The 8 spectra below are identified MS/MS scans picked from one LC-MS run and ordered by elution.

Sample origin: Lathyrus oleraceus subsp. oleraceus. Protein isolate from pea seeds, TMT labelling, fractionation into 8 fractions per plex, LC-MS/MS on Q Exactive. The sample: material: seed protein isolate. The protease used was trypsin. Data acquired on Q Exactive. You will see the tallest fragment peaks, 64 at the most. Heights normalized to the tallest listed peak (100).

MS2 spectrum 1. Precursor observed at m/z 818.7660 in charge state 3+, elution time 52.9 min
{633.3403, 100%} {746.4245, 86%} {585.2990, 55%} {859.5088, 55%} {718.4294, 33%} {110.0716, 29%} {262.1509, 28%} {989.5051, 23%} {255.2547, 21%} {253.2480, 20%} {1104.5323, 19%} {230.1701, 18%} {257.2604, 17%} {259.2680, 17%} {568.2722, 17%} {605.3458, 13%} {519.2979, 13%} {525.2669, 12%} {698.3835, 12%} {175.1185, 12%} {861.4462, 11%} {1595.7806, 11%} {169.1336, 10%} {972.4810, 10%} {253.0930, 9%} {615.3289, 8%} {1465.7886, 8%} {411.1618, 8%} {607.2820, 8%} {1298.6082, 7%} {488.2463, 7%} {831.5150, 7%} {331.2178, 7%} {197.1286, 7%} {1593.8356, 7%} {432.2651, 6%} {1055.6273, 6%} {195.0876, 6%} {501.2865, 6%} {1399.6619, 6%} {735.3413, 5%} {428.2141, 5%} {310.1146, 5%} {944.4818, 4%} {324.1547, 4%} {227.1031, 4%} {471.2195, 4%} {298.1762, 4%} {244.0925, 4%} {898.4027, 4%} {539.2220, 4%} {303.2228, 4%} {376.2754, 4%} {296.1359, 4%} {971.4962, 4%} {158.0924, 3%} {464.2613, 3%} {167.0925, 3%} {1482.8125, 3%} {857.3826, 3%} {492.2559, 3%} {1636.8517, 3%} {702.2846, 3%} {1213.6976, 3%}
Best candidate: [TMT6plex]-TTSNLLPVTGHDQYLPPESR (0.99)
Matched peaks:
y1: 175.12
y2: 262.15
y4: 488.25
y5: 585.30
y6: 698.38
y7: 861.45
y8: 989.51
y9: 1104.53
y11: 1298.61
y12: 1399.66
y14: 1595.78
b1: 331.22
b2: 432.27
b3: 519.30
b4: 633.34
b5: 746.42
b6: 859.51
b8: 1055.63
b10: 1213.70
b12: 1465.79
b13: 1593.84
y1-NH3: 158.09
y4-NH3: 471.22
y5-NH3: 568.27
y8-H2O: 971.50
y8-NH3: 972.48
b3-H2O: 501.29
b4-H2O: 615.33
a1: 303.22
a4: 605.35
a5: 718.43
a6: 831.52
GH-CO internal: 167.09
PV-CO internal: 169.13
GH internal: 195.09
PV internal: 197.13
PE internal: 227.10
DQ internal: 244.09
HD internal: 253.09
TGH internal: 296.14
PVT internal: 298.18
GHD internal: 310.11
PPE internal: 324.15
TGHD internal: 411.16
PVTGH internal: 492.26
PVTGHD internal: 607.28
imm H: 110.07
cleaved tag: 230.17

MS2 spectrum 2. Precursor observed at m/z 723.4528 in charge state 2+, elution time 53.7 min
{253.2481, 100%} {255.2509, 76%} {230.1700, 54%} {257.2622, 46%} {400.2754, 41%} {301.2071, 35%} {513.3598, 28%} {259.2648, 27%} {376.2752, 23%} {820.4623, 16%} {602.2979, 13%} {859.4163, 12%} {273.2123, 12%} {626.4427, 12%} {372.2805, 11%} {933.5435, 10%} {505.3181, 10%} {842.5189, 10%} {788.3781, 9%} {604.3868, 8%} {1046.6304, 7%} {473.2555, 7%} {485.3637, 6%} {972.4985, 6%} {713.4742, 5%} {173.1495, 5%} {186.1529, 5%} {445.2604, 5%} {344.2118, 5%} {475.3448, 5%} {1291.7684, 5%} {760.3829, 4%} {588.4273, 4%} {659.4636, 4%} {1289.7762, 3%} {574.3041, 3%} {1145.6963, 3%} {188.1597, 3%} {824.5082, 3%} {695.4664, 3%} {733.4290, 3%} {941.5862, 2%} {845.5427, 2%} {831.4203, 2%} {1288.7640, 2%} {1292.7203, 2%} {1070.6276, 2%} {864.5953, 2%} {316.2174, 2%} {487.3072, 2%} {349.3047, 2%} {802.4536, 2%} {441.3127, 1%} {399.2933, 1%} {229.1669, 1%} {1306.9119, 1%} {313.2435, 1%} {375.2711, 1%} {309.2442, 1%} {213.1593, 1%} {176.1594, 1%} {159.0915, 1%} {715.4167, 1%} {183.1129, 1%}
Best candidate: [TMT6plex]-AVIISEVEK[TMT6plex] (0.99)
Matched peaks:
y1: 376.28
y2: 505.32
y3: 604.39
y4: 733.43
y5: 820.46
y6: 933.54
y7: 1046.63
y8: 1145.70
b1: 301.21
b2: 400.28
b3: 513.36
b4: 626.44
b5: 713.47
b6: 842.52
b7: 941.59
b8: 1070.63
y2-H2O: 487.31
y4-H2O: 715.42
y5-H2O: 802.45
b5-H2O: 695.47
b6-H2O: 824.51
a1: 273.21
a2: 372.28
a3: 485.36
cleaved tag: 230.17
Likely co-fragmented peptide: [TMT6plex]-NEEWALVK[TMT6plex], charge 2, m/z 723.92; its peaks: b2 473.26, y2 475.34, y3 588.43, b3 602.30, y4 659.46, b4 788.38, y5 845.54, b5 859.42, b6 972.50

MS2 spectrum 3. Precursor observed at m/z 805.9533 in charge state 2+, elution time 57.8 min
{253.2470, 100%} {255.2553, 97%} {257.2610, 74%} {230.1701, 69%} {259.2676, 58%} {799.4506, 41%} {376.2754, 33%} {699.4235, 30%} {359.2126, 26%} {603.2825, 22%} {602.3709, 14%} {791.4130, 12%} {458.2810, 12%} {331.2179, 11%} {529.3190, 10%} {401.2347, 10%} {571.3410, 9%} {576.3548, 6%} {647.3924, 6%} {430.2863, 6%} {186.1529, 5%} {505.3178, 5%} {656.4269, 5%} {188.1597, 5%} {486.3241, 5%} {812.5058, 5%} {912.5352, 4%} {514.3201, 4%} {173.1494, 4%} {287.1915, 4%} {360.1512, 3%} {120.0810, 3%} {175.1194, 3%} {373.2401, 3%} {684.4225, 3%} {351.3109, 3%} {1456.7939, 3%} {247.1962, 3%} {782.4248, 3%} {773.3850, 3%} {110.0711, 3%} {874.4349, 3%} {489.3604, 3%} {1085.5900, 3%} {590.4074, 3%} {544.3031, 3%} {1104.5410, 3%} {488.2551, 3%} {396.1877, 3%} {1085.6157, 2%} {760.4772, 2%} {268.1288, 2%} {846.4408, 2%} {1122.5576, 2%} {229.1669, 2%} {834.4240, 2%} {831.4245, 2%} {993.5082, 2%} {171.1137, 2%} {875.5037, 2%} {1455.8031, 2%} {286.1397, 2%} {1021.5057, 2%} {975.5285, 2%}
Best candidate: [TMT6plex]-EEDIGTFTIK[TMT6plex] (0.90)
Matched peaks:
y1: 376.28
y2: 489.36
y3: 590.41
b1: 359.21
b2: 488.26
b3: 603.28
b5: 773.39
b6: 874.43
b7: 1021.51
b8: 1122.56
b8-H2O: 1104.54
a1: 331.22
a6: 846.44
a7: 993.51
imm F: 120.08
cleaved tag: 230.17
Likely co-fragmented peptide: [TMT6plex]-GNLGIDLPPEK[TMT6plex], charge 2, m/z 805.98; its peaks: b2 401.23, y2 505.32, b3 514.32, b4 571.34, y3 602.37, b5 684.42, y4 699.42, b6 799.45, y5 812.51, b7 912.54

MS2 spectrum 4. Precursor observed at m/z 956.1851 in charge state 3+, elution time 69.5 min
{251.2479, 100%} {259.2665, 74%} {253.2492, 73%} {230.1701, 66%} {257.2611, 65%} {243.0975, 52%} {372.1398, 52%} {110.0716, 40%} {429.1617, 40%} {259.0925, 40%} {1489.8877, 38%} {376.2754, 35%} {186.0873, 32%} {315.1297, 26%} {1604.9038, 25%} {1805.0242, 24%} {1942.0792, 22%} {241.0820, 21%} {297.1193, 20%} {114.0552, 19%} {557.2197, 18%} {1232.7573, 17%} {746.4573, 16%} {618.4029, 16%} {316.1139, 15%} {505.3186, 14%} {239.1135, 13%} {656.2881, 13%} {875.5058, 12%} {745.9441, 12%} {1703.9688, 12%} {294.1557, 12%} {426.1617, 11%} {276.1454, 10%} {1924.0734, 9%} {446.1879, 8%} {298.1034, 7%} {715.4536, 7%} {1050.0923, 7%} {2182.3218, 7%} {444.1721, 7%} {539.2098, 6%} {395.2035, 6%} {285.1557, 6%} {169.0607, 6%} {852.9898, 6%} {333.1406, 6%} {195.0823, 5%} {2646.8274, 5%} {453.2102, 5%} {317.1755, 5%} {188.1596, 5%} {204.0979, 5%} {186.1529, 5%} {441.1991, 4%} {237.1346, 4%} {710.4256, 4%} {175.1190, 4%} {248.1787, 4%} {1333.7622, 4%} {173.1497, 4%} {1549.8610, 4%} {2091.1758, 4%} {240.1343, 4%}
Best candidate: [Acetyl]-AEEGQVIGVHTVDAWK[TMT6plex]EQLEK[TMT6plex] (0.99)
Matched peaks:
y1: 376.28
y2: 505.32
y3: 618.40
y4: 746.46
y5: 875.51
y6: 1232.76
y8: 1489.89
y9: 1604.90
y10: 1703.97
y11: 1805.02
y12: 1942.08
b1: 114.06
b2: 243.10
b3: 372.14
b4: 429.16
b5: 557.22
b6: 656.29
y12-H2O: 1924.07
b5-H2O: 539.21
GQV internal: 285.16
GVH internal: 294.16
EGQ-H2O internal: 297.12
EEG-H2O internal: 298.10
EGQ internal: 315.13
EEG internal: 316.11
GVHT internal: 395.20
EEGQ internal: 444.17
HTVD internal: 453.21
imm H: 110.07
cleaved tag: 230.17

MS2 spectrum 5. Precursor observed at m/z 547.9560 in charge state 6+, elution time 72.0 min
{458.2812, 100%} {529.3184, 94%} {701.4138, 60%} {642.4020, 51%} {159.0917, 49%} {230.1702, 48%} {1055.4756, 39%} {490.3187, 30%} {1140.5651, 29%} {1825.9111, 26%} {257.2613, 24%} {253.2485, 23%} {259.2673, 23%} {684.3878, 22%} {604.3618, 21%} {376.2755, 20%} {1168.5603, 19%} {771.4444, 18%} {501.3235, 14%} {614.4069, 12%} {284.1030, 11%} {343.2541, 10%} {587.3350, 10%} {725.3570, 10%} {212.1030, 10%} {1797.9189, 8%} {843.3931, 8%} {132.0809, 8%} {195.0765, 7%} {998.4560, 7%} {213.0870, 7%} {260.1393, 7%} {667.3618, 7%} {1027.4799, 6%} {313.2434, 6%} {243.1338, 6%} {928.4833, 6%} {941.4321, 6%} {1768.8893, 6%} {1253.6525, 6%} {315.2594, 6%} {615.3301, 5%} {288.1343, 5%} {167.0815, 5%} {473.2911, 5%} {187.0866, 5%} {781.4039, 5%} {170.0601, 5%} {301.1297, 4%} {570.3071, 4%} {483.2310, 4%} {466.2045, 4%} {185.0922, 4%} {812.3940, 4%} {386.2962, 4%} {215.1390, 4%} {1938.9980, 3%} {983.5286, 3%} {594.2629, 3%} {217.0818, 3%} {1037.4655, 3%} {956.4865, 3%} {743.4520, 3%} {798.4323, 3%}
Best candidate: [TMT6plex]-LDALEPDNRIESEGGLIETWNPNNK[TMT6plex] (0.99)
Matched peaks:
y1: 376.28
y2: 490.32
y3: 604.36
y4: 701.41
b1: 343.25
b2: 458.28
b3: 529.32
b4: 642.40
b5: 771.44
b7: 983.53
b14: 1768.89
b15: 1825.91
b16: 1939.00
y2-NH3: 473.29
y3-NH3: 587.34
y4-NH3: 684.39
y5-NH3: 798.43
a1: 315.26
a3: 501.32
a4: 614.41
a5: 743.45
a15: 1797.92
PD-CO internal: 185.09
NP internal: 212.10
PD internal: 213.09
LE-CO internal: 215.14
ES internal: 217.08
LE internal: 243.13
TW-CO internal: 260.14
TW internal: 288.13
WN internal: 301.13
PDNR internal: 483.23
PDNRIE internal: 725.36
imm W: 159.09
cleaved tag: 230.17

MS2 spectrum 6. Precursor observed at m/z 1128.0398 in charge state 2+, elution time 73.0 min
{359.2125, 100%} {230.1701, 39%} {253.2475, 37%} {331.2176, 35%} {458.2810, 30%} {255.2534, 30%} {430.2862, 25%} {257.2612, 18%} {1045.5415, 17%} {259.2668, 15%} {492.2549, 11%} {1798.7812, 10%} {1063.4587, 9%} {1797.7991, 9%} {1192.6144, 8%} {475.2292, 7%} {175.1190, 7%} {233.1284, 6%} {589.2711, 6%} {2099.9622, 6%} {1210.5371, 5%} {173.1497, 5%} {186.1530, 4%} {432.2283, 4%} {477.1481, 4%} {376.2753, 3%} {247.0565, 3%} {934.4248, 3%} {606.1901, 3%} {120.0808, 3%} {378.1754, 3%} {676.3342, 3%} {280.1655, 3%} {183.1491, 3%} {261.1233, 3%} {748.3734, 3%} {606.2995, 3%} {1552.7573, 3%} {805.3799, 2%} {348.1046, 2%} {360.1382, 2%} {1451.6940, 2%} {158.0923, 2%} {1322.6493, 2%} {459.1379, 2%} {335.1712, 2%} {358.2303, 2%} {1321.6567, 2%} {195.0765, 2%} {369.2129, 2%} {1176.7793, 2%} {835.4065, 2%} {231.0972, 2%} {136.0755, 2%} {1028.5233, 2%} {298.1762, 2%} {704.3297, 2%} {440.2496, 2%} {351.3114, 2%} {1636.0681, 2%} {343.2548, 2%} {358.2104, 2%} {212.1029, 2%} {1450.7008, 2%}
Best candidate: [+229.1629]-EVPC[+45.9877]TEEFPLSAANPYGR (0.90)
Matched peaks:
y1: 175.12
y4: 492.25
y5: 606.30
y7: 748.37
y8: 835.41
y10: 1045.54
y11: 1192.61
y12: 1321.66
y13: 1450.70
y16: 1797.80
b1: 359.21
b2: 458.28
b4: 704.33
b5: 805.38
b6: 934.42
b7: 1063.46
b8: 1210.54
y1-NH3: 158.09
y3-NH3: 378.18
y4-NH3: 475.23
y5-NH3: 589.27
y10-NH3: 1028.52
a1: 331.22
a2: 430.29
a4: 676.33
NP internal: 212.10
TE internal: 231.10
PY-CO internal: 233.13
PC[+45.9877] internal: 247.06
PY internal: 261.12
PLS-H2O internal: 280.17
PLS internal: 298.18
PC[+45.9877]T internal: 348.10
FPL internal: 358.21
TEE internal: 360.14
PLSA internal: 369.21
PLSAA internal: 440.25
PC[+45.9877]TE internal: 477.15
PC[+45.9877]TEE internal: 606.19
imm F: 120.08
imm Y: 136.08
cleaved tag: 230.17
y12 13C: 1322.65
y13 13C: 1451.69

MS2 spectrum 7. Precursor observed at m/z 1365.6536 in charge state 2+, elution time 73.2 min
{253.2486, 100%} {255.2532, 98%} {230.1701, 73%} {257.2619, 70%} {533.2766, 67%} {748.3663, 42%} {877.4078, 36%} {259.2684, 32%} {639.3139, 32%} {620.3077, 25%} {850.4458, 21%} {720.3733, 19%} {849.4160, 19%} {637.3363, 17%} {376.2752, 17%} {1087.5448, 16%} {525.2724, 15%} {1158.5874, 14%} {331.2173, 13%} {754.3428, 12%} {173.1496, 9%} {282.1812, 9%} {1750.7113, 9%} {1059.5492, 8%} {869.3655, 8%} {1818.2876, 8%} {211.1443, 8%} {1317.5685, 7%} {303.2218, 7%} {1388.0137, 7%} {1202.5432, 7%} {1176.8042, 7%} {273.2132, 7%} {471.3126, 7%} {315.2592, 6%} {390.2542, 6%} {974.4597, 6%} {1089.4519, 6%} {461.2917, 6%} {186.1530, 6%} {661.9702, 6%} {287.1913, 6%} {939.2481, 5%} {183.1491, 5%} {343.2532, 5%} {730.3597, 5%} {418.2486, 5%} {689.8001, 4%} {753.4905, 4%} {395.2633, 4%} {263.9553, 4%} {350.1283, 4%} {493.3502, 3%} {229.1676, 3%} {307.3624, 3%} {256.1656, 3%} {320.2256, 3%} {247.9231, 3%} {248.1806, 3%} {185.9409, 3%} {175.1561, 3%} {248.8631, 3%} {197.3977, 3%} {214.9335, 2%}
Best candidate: [+229.1629]-TSDSQEPLAIAADIGYDDNC[+45.9877]K[+229.1629] (0.90)
Matched peaks:
y1: 376.28
y2: 525.27
y3: 639.31
y4: 754.34
y5: 869.37
y7: 1089.45
y8: 1202.54
y9: 1317.57
b1: 331.22
b2: 418.25
b3: 533.28
b4: 620.31
b5: 748.37
b6: 877.41
b7: 974.46
b8: 1087.54
b9: 1158.59
b5-H2O: 730.36
a1: 303.22
a2: 390.25
a5: 720.37
a6: 849.42
a8: 1059.55
AIA internal: 256.17
PLA internal: 282.18
PLAI internal: 395.26
cleaved tag: 230.17

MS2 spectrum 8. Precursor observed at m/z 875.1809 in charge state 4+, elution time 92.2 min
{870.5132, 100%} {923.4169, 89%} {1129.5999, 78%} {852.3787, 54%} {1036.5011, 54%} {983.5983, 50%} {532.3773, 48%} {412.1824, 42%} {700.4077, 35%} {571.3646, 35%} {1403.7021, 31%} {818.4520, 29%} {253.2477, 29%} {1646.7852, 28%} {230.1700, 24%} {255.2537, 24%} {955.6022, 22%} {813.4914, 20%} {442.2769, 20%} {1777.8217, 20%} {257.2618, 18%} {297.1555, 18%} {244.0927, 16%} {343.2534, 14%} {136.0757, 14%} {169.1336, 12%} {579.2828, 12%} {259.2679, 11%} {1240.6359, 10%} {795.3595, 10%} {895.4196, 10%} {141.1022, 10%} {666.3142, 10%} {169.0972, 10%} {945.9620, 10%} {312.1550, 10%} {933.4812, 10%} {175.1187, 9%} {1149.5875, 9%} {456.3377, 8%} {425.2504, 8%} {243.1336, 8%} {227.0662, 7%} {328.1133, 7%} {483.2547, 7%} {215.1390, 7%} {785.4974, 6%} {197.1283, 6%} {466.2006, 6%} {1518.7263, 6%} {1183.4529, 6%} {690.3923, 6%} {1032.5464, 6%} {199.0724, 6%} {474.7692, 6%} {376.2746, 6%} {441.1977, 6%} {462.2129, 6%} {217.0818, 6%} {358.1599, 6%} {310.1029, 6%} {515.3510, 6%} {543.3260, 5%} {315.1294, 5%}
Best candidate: [+229.1629]-SC[+45.9877]ISEGAIIEDTLLMGADYYETEADK[+229.1629]R (0.90)
Matched peaks:
y1: 175.12
y2: 532.38
y6++: 474.77
y8: 1240.64
y9: 1403.70
y10: 1518.73
y12: 1646.79
y13: 1777.82
y14++: 945.96
b2: 466.20
b3: 579.28
b4: 666.31
b5: 795.36
b6: 852.38
b7: 923.42
b8: 1036.50
b9: 1149.59
y2-NH3: 515.35
a7: 895.42
GAD internal: 244.09
IED internal: 358.16
imm Y: 136.08
cleaved tag: 230.17
Likely co-fragmented peptide: [TMT6plex]-LLDELGIPAQDVPVDQFTPLGR, charge 3, m/z 874.82; its peaks: y4 442.28, b2 456.34, y5 543.33, b3 571.36, y6 690.39, b4 700.41, b5 813.49, y7 818.45, b6 870.51, y8 933.48, b7 983.60, y9 1032.55, y10 1129.60